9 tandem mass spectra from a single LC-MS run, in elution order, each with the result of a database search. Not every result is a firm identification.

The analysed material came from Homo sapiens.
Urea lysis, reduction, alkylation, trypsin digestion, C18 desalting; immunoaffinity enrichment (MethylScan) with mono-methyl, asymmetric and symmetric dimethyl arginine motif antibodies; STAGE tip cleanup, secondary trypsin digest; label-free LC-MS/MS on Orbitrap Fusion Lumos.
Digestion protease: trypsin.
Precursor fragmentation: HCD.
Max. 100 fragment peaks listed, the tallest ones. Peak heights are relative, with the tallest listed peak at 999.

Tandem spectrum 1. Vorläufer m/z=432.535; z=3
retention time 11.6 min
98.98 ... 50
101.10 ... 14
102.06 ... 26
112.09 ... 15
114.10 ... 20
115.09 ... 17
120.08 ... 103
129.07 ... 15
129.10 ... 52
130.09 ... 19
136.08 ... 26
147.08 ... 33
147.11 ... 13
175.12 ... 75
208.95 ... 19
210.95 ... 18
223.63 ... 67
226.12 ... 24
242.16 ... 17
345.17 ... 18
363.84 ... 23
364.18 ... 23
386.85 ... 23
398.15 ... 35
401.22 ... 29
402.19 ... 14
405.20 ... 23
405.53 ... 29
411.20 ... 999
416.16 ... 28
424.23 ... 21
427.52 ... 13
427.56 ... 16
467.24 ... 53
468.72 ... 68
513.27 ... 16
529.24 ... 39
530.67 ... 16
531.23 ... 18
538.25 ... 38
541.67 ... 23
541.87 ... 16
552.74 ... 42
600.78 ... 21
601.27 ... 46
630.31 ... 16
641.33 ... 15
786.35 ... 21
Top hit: [Acetyl]-M[Oxidation]R[Methyl]GGGFGDRDR
ID confidence: probable
Intensity explained: 64%
Residues the ladder does not order: M1-R2, F6-D8, R9-D10
Identified fragments:
m/z 112.09: Imm-R-NH3
m/z 120.08: Imm-F
m/z 175.12: y1+
m/z 223.63: y3++
m/z 411.20: p-CH4SO+++
m/z 467.24: b5-CH4SO+
m/z 468.72: y9++
m/z 531.23: b5+
m/z 552.74: b10-NH3++
m/z 601.27: y5-NH3+
m/z 786.35: b8-CH4SO+

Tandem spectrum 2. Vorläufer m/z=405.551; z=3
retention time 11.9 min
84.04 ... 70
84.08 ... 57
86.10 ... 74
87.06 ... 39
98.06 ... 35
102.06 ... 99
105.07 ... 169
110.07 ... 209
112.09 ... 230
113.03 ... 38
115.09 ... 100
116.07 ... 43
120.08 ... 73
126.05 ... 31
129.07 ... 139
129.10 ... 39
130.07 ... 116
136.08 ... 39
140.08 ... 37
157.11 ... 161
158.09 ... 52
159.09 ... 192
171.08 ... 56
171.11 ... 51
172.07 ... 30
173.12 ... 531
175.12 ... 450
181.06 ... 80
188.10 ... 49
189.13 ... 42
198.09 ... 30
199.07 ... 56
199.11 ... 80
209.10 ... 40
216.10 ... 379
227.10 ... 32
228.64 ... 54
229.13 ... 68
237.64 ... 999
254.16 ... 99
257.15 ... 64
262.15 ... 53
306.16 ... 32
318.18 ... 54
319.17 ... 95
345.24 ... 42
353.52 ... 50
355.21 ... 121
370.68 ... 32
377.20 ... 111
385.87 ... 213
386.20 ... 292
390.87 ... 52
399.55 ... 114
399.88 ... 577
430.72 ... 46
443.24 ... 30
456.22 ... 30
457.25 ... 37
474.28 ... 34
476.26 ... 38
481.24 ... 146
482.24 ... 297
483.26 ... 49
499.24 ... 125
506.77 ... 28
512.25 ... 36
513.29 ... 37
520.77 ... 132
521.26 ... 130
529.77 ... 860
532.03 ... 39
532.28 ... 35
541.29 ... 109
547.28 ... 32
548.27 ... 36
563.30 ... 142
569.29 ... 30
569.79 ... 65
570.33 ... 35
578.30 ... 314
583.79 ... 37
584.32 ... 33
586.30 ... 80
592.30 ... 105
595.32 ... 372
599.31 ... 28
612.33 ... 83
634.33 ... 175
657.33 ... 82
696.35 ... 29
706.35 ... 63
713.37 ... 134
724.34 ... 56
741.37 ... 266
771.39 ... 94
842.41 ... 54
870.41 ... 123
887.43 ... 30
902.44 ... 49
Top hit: RPTWAEER[Methyl]R
ID confidence: secure
Intensity explained: 55%
Residues the ladder does not order: none
Identified fragments:
m/z 84.04: Imm-E-H2O
m/z 102.06: Imm-E
m/z 112.09: Imm-R-NH3
m/z 157.11: y1-H2O+
m/z 158.09: y1-NH3+
m/z 159.09: Imm-W
m/z 171.11: internal PT-CO
m/z 173.12: y2++
m/z 175.12: y1+
m/z 199.11: internal PT
m/z 228.64: y3-H2O++
m/z 229.13: y3-NH3++
m/z 237.64: y3++
m/z 254.16: b2+
m/z 345.24: y2+
m/z 353.52: y8+++
m/z 355.21: b3+
m/z 399.55: p-H2O+++
m/z 399.88: p-NH3+++
m/z 430.72: y6++
m/z 456.22: internal PTWA
m/z 457.25: y3-NH3+
m/z 474.28: y3+
m/z 481.24: y7++
m/z 512.25: b8-NH3++
m/z 513.29: a4+
m/z 520.77: b8++
m/z 521.26: y8-NH3++
m/z 529.77: y8++
m/z 541.29: b4+
m/z 586.30: y4-NH3+
m/z 612.33: b5+
m/z 657.33: y5-NH3+
m/z 713.37: a6+
m/z 724.34: b6-NH3+
m/z 741.37: b6+
m/z 842.41: a7+
m/z 870.41: b7+

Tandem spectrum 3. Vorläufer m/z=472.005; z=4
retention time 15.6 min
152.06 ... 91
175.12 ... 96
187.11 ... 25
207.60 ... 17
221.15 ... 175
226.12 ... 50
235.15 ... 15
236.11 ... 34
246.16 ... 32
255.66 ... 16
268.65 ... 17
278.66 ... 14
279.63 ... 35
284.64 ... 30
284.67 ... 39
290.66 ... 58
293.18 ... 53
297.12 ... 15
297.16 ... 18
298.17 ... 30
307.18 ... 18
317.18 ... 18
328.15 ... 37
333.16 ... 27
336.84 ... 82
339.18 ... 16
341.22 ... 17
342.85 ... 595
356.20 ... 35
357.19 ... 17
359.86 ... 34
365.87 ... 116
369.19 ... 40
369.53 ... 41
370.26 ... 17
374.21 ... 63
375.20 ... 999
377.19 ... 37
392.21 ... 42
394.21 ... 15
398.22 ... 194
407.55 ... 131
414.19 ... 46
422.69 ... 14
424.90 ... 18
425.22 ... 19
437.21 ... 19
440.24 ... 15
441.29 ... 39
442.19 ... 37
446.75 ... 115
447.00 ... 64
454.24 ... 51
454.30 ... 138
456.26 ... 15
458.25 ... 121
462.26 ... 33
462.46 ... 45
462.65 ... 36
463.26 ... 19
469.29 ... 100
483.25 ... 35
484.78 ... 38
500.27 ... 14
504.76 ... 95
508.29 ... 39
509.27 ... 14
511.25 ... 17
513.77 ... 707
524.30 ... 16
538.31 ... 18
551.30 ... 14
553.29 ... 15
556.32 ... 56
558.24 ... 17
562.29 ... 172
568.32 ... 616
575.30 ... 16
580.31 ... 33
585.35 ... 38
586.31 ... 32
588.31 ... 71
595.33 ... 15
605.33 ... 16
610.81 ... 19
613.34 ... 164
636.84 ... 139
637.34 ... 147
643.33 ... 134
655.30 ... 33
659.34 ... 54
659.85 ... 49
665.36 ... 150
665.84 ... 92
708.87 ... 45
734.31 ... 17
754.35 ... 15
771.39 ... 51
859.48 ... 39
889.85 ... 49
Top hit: AGR[Methyl]GLSGPC[Carbamidomethyl]RPPPPPQAR
ID confidence: secure
Intensity explained: 66%
Residues the ladder does not order: G2-G4
Identified fragments:
m/z 175.12: y1+
m/z 226.12: internal PQ
m/z 235.15: b5++
m/z 246.16: y2+
m/z 278.66: b6++
m/z 284.67: y5++
m/z 297.16: internal PQA
m/z 298.17: b7-H2O++
m/z 307.18: b7++
m/z 339.18: b4-NH3+
m/z 342.85: b10+++
m/z 356.20: b4+
m/z 357.19: y3-NH3+
m/z 374.21: y3+
m/z 375.20: b11+++
m/z 394.21: internal PPQA
m/z 407.55: b12+++
m/z 414.19: internal PC[Carbamidomethyl]R
m/z 424.90: y11+++
m/z 441.29: a5+
m/z 454.24: y4-NH3+
m/z 469.29: b5+
m/z 504.76: b10-H2O++
m/z 508.29: y9++
m/z 511.25: internal PC[Carbamidomethyl]RP
m/z 513.77: b10++
m/z 538.31: b6-H2O+
m/z 551.30: y5-NH3+
m/z 553.29: b11-H2O++
m/z 556.32: b6+
m/z 562.29: b11++
m/z 568.32: y5+
m/z 585.35: a7+
m/z 588.31: y10++
m/z 595.33: b7-H2O+
m/z 605.33: y17+++
m/z 610.81: b12++
m/z 613.34: b7+
m/z 636.84: y11++
m/z 637.34: y11++ isotope
m/z 659.34: b13++
m/z 665.36: y6+
m/z 708.87: y13++
m/z 859.48: y8+

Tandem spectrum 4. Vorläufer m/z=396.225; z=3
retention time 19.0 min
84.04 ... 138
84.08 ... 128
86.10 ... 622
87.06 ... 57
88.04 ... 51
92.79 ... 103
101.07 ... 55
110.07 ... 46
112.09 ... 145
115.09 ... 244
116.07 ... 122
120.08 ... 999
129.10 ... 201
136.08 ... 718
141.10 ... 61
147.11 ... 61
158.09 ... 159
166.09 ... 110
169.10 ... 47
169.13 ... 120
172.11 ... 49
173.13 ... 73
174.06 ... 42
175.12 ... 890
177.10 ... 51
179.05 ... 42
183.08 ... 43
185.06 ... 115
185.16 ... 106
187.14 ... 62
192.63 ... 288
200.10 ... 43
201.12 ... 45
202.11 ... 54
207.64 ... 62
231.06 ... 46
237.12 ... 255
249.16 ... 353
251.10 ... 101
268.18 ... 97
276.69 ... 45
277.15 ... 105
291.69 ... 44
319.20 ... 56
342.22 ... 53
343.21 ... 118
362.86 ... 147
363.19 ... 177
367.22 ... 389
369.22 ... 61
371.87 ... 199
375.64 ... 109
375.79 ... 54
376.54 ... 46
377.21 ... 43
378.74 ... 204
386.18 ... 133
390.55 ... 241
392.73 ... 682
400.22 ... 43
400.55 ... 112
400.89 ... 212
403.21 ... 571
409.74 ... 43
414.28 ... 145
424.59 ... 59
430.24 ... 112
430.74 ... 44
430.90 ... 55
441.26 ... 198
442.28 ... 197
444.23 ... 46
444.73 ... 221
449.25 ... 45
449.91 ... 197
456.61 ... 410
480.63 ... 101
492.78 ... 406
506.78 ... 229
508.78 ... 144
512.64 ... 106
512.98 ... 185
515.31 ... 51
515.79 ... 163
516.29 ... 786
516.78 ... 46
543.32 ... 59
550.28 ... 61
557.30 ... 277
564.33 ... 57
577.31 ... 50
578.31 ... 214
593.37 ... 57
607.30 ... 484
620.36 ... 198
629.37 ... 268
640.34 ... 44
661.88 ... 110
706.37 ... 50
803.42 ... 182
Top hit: R[Methyl]GRPVGFPMR
ID confidence: uncertain
Next best: RGR[Methyl]PVGFPMR [uncertain]
Too few site-determining ions to place the modification firmly.
Identified fragments under the best match:
m/z 112.09: Imm-R-NH3
m/z 120.08: Imm-F
m/z 158.09: y1-NH3+
m/z 175.12: y1+
m/z 192.63: b3++
m/z 202.11: y3++
m/z 319.20: b6++
m/z 367.22: b3-NH3+
m/z 386.18: y3-NH3+
m/z 390.55: p-NH3+++
m/z 392.73: b7++
m/z 403.21: y3+
m/z 441.26: b8++
m/z 506.78: b9++
m/z 508.78: y9++
m/z 550.28: y4+
m/z 607.30: y5+
m/z 620.36: b6-NH3+
m/z 706.37: y6+
m/z 803.42: y7+

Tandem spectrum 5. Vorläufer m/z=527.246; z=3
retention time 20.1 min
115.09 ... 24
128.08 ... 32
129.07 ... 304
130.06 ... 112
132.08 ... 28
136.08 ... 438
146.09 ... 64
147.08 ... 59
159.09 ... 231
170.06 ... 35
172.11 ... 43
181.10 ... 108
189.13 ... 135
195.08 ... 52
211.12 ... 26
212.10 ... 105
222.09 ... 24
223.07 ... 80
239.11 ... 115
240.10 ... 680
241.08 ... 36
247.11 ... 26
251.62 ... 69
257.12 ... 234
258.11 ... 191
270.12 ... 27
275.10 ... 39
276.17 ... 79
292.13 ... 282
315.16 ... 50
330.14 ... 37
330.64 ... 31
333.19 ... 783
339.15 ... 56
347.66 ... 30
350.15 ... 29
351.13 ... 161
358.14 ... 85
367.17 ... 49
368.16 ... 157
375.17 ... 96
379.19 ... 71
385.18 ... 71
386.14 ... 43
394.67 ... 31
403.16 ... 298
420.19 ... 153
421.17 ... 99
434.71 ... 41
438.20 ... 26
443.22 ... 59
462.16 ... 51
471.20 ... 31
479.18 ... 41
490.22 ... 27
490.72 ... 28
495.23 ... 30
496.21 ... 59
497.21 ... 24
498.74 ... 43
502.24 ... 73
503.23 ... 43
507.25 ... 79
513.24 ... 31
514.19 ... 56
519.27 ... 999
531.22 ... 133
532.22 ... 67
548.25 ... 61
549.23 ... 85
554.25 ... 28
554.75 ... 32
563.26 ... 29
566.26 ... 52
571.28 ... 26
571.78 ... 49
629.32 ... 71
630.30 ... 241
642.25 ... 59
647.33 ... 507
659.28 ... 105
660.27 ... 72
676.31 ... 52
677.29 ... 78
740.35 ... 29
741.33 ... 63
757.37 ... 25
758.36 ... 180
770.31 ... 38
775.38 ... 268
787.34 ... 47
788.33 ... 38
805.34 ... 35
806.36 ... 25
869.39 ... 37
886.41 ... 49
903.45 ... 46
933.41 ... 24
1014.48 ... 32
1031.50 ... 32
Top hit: EQYQQQQQWGSR[Methyl]
ID confidence: secure
Intensity explained: 69%
Residues the ladder does not order: E1-Q2
Identified fragments:
m/z 136.08: Imm-Y
m/z 159.09: Imm-W
m/z 172.11: y1-NH3+
m/z 189.13: y1+
m/z 240.10: b2-H2O+
m/z 241.08: b2-NH3+
m/z 251.62: y4-NH3++
m/z 257.12: internal QQ
m/z 258.11: b2+
m/z 276.17: y2+
m/z 292.13: internal QY
m/z 315.16: y5-H2O++
m/z 333.19: y3+
m/z 379.19: y6-H2O++
m/z 385.18: internal QQQ
m/z 403.16: b3-H2O+
m/z 420.19: internal QYQ
m/z 421.17: b3+
m/z 443.22: y7-H2O++
m/z 502.24: y4-NH3+
m/z 507.25: y8-H2O++
m/z 513.24: internal QQQQ
m/z 519.27: y4+
m/z 531.22: b4-H2O+
m/z 548.25: internal QYQQ
m/z 549.23: b4+
m/z 571.28: y9-H2O++
m/z 629.32: y5-H2O+
m/z 630.30: y5-NH3+
m/z 647.33: y5+
m/z 659.28: b5-H2O+
m/z 677.29: b5+
m/z 757.37: y6-H2O+
m/z 758.36: y6-NH3+
m/z 775.38: y6+
m/z 787.34: b6-H2O+
m/z 805.34: b6+
m/z 886.41: y7-NH3+
m/z 903.45: y7+
m/z 933.41: b7+
m/z 1014.48: y8-NH3+
m/z 1031.50: y8+

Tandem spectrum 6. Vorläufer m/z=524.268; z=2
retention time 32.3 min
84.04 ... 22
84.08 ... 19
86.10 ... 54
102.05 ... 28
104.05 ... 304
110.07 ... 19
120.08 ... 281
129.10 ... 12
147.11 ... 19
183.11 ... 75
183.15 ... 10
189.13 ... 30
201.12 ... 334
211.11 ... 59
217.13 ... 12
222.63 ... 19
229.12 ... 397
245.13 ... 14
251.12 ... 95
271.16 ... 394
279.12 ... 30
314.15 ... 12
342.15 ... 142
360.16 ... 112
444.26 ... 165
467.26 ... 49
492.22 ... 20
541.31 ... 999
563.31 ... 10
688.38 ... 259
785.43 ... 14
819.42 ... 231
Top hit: EVMFPPGTR[Methyl]
ID confidence: secure
Intensity explained: 93%
Residues the ladder does not order: E1-V2, P6-T8
Identified fragments:
m/z 84.04: Imm-E-H2O
m/z 102.05: a1+
m/z 104.05: Imm-M
m/z 120.08: Imm-F
m/z 189.13: y1+
m/z 201.12: a2+
m/z 211.11: b2-H2O+
m/z 217.13: internal FP-CO
m/z 222.63: y4++
m/z 229.12: b2+
m/z 245.13: internal FP
m/z 251.12: internal MF-CO
m/z 271.16: y5++
m/z 279.12: internal MF
m/z 342.15: b3-H2O+
m/z 360.16: b3+
m/z 444.26: y4+
m/z 541.31: y5+
m/z 688.38: y6+
m/z 819.42: y7+

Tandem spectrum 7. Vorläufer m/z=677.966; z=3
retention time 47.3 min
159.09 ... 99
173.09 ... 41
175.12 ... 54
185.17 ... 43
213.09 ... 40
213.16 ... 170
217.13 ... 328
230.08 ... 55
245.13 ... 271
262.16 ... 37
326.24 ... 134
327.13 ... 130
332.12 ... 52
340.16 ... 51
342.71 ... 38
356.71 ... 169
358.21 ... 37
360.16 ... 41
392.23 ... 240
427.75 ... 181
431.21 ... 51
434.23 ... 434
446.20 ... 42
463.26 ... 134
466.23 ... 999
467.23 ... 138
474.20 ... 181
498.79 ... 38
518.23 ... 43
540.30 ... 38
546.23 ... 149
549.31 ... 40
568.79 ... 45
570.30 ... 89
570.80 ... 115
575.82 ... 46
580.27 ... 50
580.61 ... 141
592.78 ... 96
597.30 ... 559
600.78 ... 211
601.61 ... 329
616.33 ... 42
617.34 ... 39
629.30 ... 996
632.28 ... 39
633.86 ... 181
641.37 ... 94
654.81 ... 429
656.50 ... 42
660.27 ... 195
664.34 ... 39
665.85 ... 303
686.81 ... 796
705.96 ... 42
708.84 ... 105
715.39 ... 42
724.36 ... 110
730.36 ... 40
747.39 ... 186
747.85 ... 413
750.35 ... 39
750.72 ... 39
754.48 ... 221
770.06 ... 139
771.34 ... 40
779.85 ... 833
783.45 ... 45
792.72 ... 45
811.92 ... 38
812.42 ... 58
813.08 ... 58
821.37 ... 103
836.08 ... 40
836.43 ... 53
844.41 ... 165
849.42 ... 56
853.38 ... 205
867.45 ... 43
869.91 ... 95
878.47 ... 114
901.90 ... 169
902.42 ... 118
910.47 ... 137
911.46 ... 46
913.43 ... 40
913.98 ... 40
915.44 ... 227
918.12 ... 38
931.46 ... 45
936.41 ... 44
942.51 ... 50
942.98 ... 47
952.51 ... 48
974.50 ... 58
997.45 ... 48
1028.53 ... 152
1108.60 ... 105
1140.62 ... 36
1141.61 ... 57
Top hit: GGDPFWDGPGDPMR[Methyl]GGPM[Oxidation]R
ID confidence: uncertain
Next best: GGDPFWDGPGDPM[Oxidation]R[Methyl]GGPMR [uncertain]
Too few site-determining ions to place the modification firmly.
Identified fragments under the best match:
m/z 159.09: Imm-W
m/z 175.12: y1+
m/z 230.08: b3+
m/z 327.13: b4+
m/z 360.16: internal DPF
m/z 431.21: internal PFW
m/z 434.23: y8-CH4SO++
m/z 446.20: a5+
m/z 466.23: y8++
m/z 474.20: b5+
m/z 546.23: internal DPFW
m/z 568.79: y11-CH4SO++
m/z 597.30: y12-CH4SO++
m/z 600.78: y11++
m/z 601.61: y16+++
m/z 629.30: y12++
m/z 632.28: a6+
m/z 654.81: y13-CH4SO++
m/z 660.27: b6+
m/z 686.81: y13++
m/z 747.85: y14-CH4SO++
m/z 771.34: y14-NH3++
m/z 779.85: y14++
m/z 853.38: y15++
m/z 869.91: y16-CH4SO++
m/z 901.90: y16++
m/z 931.46: y8+
Likely also present: LVILANNC[Carbamidomethyl]PALR (2+, m/z 677.39): b2+ 213.16, b3+ 326.24, y7+ 844.41, y8+ 915.44, y9+ 1028.53, y10+ 1141.61

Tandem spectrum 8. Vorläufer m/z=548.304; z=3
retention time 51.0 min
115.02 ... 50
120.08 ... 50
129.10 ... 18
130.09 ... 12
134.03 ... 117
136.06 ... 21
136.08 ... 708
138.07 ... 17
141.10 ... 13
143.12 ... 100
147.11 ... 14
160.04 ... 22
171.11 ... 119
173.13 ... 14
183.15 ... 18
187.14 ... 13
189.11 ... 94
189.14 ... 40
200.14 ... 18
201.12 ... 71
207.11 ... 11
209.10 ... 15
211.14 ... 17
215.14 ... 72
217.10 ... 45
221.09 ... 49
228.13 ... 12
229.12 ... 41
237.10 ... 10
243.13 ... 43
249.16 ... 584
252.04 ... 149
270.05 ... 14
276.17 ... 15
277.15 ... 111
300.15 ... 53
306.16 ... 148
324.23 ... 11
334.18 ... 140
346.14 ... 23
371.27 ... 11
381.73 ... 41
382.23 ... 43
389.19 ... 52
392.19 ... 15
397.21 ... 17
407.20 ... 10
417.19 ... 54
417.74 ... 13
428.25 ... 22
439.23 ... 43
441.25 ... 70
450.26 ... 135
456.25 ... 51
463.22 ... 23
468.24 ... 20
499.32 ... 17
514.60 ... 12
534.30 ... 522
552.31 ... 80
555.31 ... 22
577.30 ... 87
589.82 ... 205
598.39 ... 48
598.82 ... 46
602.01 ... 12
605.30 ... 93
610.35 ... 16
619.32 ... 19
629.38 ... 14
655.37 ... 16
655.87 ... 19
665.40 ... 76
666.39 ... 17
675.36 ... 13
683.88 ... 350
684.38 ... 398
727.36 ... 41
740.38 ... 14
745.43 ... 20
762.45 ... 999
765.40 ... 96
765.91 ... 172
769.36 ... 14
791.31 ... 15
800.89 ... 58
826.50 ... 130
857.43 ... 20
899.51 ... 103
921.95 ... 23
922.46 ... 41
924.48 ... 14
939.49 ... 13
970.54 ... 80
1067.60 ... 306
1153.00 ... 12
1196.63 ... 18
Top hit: LYGLEPAHPLLYSR[Methyl]
ID confidence: secure
Intensity explained: 76%
Residues the ladder does not order: none
Identified fragments:
m/z 136.08: Imm-Y
m/z 143.12: internal GL-CO
m/z 171.11: internal GL
m/z 183.15: internal PL-CO
m/z 189.14: y1+
m/z 209.10: internal AH
m/z 211.14: internal PL
m/z 215.14: internal LE-CO
m/z 221.09: internal YG
m/z 243.13: internal LE
m/z 249.16: a2+
m/z 276.17: y2+
m/z 277.15: b2+
m/z 300.15: internal GLE
m/z 306.16: internal PAH
m/z 324.23: internal PLL
m/z 334.18: b3+
m/z 381.73: y6++
m/z 397.21: internal GLEP
m/z 439.23: y3+
m/z 441.25: y7-H2O++
m/z 450.26: y7++
m/z 463.22: internal YGLE
m/z 534.30: y9++
m/z 552.31: y4+
m/z 589.82: y10-H2O++
m/z 598.82: y10++
m/z 629.38: internal PAHPLL
m/z 655.37: y11++
m/z 655.87: y11++ isotope
m/z 665.40: y5+
m/z 683.88: y12++
m/z 684.38: y12++ isotope
m/z 762.45: y6+
m/z 765.40: y13++
m/z 765.91: y13++ isotope
m/z 899.51: y7+
m/z 970.54: y8+
m/z 1067.60: y9+

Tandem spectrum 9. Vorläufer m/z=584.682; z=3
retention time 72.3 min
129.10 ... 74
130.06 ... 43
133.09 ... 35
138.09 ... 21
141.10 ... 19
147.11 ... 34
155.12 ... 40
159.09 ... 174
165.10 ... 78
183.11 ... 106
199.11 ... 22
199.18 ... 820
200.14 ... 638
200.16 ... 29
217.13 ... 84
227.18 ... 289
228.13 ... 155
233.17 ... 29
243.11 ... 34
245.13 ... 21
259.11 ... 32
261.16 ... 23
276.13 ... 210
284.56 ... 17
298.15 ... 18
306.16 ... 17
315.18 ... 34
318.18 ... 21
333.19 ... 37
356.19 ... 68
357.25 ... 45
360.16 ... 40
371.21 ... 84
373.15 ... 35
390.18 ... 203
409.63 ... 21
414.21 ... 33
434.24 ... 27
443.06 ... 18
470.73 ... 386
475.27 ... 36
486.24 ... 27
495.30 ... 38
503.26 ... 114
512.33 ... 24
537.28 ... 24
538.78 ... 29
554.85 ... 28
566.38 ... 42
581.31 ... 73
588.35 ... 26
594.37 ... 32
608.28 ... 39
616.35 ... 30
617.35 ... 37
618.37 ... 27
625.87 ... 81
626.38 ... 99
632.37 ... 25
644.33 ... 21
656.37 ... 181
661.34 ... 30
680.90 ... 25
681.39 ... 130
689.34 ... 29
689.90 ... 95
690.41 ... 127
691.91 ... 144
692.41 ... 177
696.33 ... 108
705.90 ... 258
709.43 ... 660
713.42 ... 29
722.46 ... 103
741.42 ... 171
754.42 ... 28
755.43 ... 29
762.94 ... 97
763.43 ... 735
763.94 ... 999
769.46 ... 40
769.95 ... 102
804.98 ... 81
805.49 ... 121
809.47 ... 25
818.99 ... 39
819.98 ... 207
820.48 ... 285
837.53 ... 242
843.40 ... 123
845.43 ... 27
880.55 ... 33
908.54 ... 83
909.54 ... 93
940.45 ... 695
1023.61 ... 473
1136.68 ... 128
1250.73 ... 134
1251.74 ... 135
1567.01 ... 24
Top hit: LLFQNLWKPR[Methyl]LNVP
ID confidence: secure
Intensity explained: 52%
Residues the ladder does not order: P9-N12
Identified fragments:
m/z 159.09: Imm-W
m/z 199.18: a2+
m/z 227.18: b2+
m/z 356.19: internal QNL
m/z 390.18: internal FQN
m/z 495.30: internal PR[Methyl]LN
m/z 503.26: internal LFQN
m/z 588.35: a5+
m/z 594.37: internal PR[Methyl]LNV
m/z 616.35: b5+
m/z 617.35: y10-NH3++
m/z 625.87: y10++
m/z 681.39: y11-NH3++
m/z 689.90: y11++
m/z 692.41: y6-NH3+
m/z 709.43: y6+
m/z 763.43: y12++
m/z 763.94: y12++ isotope
m/z 769.46: b12++
m/z 818.99: b13++
m/z 819.98: y13++
m/z 820.48: y13++ isotope
m/z 837.53: y7+
m/z 1023.61: y8+
m/z 1136.68: y9+
m/z 1250.73: y10+
m/z 1251.74: y10+ isotope